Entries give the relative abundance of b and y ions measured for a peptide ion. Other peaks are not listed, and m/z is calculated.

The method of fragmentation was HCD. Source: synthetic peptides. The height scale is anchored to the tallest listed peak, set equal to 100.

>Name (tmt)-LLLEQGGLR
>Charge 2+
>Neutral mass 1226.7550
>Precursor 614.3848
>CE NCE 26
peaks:
175.119:71 y1
288.203:3 y2
343.254:93 b1
345.224:4 y3
402.246:11 y4
456.338:56 b2
530.305:100 y5
569.422:40 b3
659.347:28 y6
698.465:82 b4
772.431:39 y7
826.524:18 b5
883.545:11 b6
885.515:66 y8
940.567:31 b7
1053.651:29 b8
END

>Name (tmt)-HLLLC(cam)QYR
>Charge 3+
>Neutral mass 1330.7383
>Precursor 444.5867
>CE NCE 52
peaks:
175.119:17 y1
184.118:7 b1 2+
338.182:5 y2
367.229:100 b1
466.241:3 y3
480.313:18 b2
593.397:2 b3
626.271:5 y4
739.356:2 y5
END

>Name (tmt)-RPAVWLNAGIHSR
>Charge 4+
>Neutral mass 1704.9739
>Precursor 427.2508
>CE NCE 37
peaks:
175.119:27 y1
193.639:2 b1 2+
200.109:49 y3 2+
256.651:4 y4 2+
262.151:48 y2
277.684:6 b3 2+
285.161:3 y5 2+
320.680:3 y6 2+
327.218:18 b4 2+
386.271:5 b1
399.210:82 y3
476.800:60 b6 2+
512.294:18 y4
533.822:100 b7 2+
554.361:3 b3
569.315:41 y5
597.851:29 b9 2+
640.353:14 y6
653.430:14 b4
754.395:8 y7
839.509:17 b5
867.480:2 y8
952.593:5 b6
1066.636:3 b7
1194.694:5 b9
END

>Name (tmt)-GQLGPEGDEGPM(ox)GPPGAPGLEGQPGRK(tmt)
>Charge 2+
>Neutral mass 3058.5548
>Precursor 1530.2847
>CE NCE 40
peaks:
287.192:29 b1
376.276:27 y1
415.250:100 b2
528.334:56 b3
585.356:46 b4
686.451:29 y4
746.925:6 y13 2+
795.452:5 y14 2+
811.451:24 b6
868.473:10 b7
871.531:45 y6
983.500:54 b8
1000.574:9 y7
1112.542:15 b9
1169.564:16 b10
1267.732:44 y10
1589.896:12 y14
1646.918:9 y15
END

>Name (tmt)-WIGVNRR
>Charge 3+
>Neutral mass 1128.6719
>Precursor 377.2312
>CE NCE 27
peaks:
166.114:7 y2 2+
175.119:73 y1
223.135:5 y3 2+
272.669:7 y4 2+
301.180:12 y5 2+
331.220:4 y2
357.722:17 y6 2+
416.250:61 b1
445.263:24 y3
478.287:39 b6 2+
529.334:23 b2
544.331:6 y4
586.355:100 b3
601.353:7 y5
685.423:10 b4
714.437:8 y6
END

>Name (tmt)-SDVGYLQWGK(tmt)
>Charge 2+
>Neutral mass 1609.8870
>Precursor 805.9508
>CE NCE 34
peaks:
317.202:16 b1
376.276:25 y1
432.229:100 b2
433.297:56 y2
531.298:31 b3
588.319:24 b4
619.377:61 y3
747.435:39 y4
751.382:45 b5
860.519:30 y5
864.466:36 b6
992.525:42 b7
1023.582:10 y6
1080.604:32 y7
1178.604:14 b8
1179.672:34 y8
1235.626:6 b9
1294.699:8 y9
END

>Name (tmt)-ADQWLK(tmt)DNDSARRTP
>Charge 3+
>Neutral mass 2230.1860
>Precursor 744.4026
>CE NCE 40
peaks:
116.071:55 y1
301.207:21 b1
344.198:49 y6 2+
373.219:20 y3
416.234:100 b2
458.733:37 y8 2+
544.293:28 b3
600.861:13 b6 2+
658.374:54 b7 2+
687.390:23 y6
715.396:12 b8 2+
730.372:45 b4
772.909:45 b9 2+
816.425:11 b10 2+
843.456:15 b5
844.458:12 y12 2+
851.944:12 b11 2+
908.487:18 y13 2+
916.460:10 y8
929.994:14 b12 2+
1008.045:15 b13 2+
1315.741:10 b7
END

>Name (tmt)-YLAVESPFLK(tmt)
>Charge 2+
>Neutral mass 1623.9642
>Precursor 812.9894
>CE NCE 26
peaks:
376.276:62 y1
393.234:68 b1
489.360:20 y2
506.318:72 b2
577.355:80 b3
636.428:4 y3
676.423:78 b4
733.481:96 y4
805.466:100 b5
820.513:92 y5
892.498:72 b6
949.556:78 y6
1048.624:52 y7
1119.661:64 y8
1136.619:14 b8
1232.745:48 y9
1249.703:26 b9
END

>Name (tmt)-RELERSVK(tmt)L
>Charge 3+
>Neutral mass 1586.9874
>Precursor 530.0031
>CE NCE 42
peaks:
132.102:13 y1
258.161:12 b2 2+
314.703:5 b3 2+
379.224:15 b4 2+
386.271:48 b1
416.284:58 y5 2+
457.274:38 b5 2+
480.806:17 y6 2+
489.360:100 y2
500.790:8 b6 2+
515.314:27 b2
537.348:33 y7 2+
550.325:8 b7 2+
588.428:40 y3
601.869:35 y8 2+
675.460:83 y4
757.441:35 b4
1099.642:8 b7
END

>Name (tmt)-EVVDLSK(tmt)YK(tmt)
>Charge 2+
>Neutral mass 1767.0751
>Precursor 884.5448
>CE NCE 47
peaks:
359.213:100 b1
376.276:19 y1
458.281:34 b2
539.339:14 y2
548.860:1 y5 2+
557.350:12 b3
672.377:50 b4
785.461:6 b5
872.493:4 b6
896.597:2 y3
983.629:3 y4
1096.713:3 y5
1211.740:2 y6
END

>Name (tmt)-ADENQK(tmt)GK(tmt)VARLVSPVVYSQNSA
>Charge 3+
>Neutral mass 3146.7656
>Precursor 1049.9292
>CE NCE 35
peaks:
177.087:24 y2
291.130:25 y3
301.207:13 b1
416.234:58 b2
419.188:10 y4
506.221:6 y5
545.277:15 b3
572.822:6 b6 2+
659.320:10 b4
669.284:4 y6
779.961:15 b8 2+
787.378:6 b5
829.496:9 b9 2+
865.014:6 b10 2+
943.065:15 b11 2+
999.607:22 b12 2+
1049.141:25 b13 2+
1092.657:33 b14 2+
1141.183:13 b15 2+
1144.636:8 b6
1190.718:100 b16 2+
1240.252:81 b17 2+
1321.783:38 b18 2+
1365.299:16 b19 2+
1366.777:5 y21 2+
1429.329:13 b20 2+
END

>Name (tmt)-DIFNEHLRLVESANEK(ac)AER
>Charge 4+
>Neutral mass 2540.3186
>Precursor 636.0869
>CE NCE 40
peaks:
175.119:68 y1
304.162:18 y2
345.197:71 b1
375.199:100 y3
418.898:43 b8 3+
456.593:28 b9 3+
458.281:60 b2
493.251:17 b6 2+
532.630:18 b11 3+
545.304:85 y4
561.640:11 b12 3+
605.350:31 b3
627.843:36 b8 2+
674.347:46 y5
684.385:23 b9 2+
719.393:35 b4
733.919:24 b10 2+
788.390:47 y6
798.441:67 b11 2+
841.957:30 b12 2+
848.435:30 b5
999.018:16 b15 2+
END

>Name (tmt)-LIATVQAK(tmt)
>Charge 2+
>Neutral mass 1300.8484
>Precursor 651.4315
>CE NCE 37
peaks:
343.254:100 b1
376.276:51 y1
447.313:40 y2
456.338:60 b2
527.375:42 b3
575.371:49 y3
628.423:41 b4
674.440:24 y4
727.492:20 b5
775.488:37 y5
846.525:60 y6
855.550:21 b6
926.587:10 b7
959.609:36 y7
END

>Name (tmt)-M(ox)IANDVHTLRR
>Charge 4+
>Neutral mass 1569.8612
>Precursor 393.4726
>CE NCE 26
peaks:
175.119:8 y1
228.142:1 y5 3+
261.165:4 y6 3+
273.180:2 y4 2+
299.507:1 y7 3+
337.521:2 y8 3+
341.709:15 y5 2+
361.200:1 y9 3+
377.206:42 b1
391.243:39 y6 2+
448.757:24 y7 2+
490.290:49 b2
505.778:100 y8 2+
541.297:18 y9 2+
545.352:2 y4
561.327:5 b3
597.839:1 y10 2+
790.397:2 b5
END